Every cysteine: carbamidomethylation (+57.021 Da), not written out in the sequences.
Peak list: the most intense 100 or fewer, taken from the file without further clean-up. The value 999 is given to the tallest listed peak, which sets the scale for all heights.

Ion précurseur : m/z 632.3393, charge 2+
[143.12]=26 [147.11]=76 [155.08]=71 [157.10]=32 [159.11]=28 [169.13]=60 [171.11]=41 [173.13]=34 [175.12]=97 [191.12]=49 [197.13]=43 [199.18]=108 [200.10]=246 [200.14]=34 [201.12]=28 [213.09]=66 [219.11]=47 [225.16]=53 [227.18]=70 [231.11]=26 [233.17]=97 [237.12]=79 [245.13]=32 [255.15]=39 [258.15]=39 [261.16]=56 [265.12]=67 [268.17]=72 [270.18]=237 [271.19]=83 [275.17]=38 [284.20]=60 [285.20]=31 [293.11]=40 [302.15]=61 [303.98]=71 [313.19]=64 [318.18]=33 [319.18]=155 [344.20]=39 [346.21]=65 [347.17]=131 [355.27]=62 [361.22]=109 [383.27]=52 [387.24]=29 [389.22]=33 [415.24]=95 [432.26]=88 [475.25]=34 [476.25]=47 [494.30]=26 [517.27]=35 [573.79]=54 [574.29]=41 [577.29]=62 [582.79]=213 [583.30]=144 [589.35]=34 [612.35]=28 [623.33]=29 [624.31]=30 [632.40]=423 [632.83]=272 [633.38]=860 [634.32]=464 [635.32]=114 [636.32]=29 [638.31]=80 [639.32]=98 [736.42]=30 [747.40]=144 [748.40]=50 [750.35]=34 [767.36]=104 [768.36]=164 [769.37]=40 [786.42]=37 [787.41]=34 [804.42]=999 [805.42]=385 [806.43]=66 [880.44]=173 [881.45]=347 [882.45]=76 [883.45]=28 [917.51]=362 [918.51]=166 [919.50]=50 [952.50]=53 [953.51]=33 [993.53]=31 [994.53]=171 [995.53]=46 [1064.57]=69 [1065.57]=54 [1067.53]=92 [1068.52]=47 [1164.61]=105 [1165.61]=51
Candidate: GAAFLGLGTDSVR
Probability correct: 99%
Monoisotopic mass: 1262.6619 Da
Precursor mass error: +1.7 ppm
Explained intensity: 39%
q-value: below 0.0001
Protein match: Cysteine sulfinic acid decarboxylase (CSAD, A0AAA9T8U5)
Taxon: Bos taurus
Order taken from the database: G1-A3, S11-V12
Interpreted peaks: 175.12 (y1), 200.10 (b3), 284.20 (internal-LGL), 318.18 (internal-FLG), 319.18 (a4), 344.20 (y3-NH3), 347.17 (b4), 361.22 (y3), 389.22 (internal-AFLG), 476.25 (y4), 517.27 (b6), 577.29 (y5), 612.35 (b7-H2O), 623.33 (precursor-H2O++), 634.32 (y6), 635.32 (y6 13C), 636.32 (y6 13C2), 747.40 (y7), 748.40 (y7 13C), 786.42 (y8-H2O), 804.42 (y8), 805.42 (y8 13C), 806.43 (y8 13C2), 917.51 (y9), 918.51 (y9 13C), 1064.57 (y10), 1065.57 (y10 13C)
Probable second peptide in the scan: VGLLLEYEAQK [z=2] - 147.11 (y1), 157.10 (b2), 270.18 (b3), 275.17 (y2), 346.21 (y3), 383.27 (b4), 475.25 (y4), 638.31 (y5), 767.36 (y6), 880.44 (y7), 993.53 (y8)

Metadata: Sample source (organism): Bos taurus. Experimental condition: material: testes parenchyma. The proteins were cleaved with trypsin. Instrument: Q Exactive (fragmentation by HCD).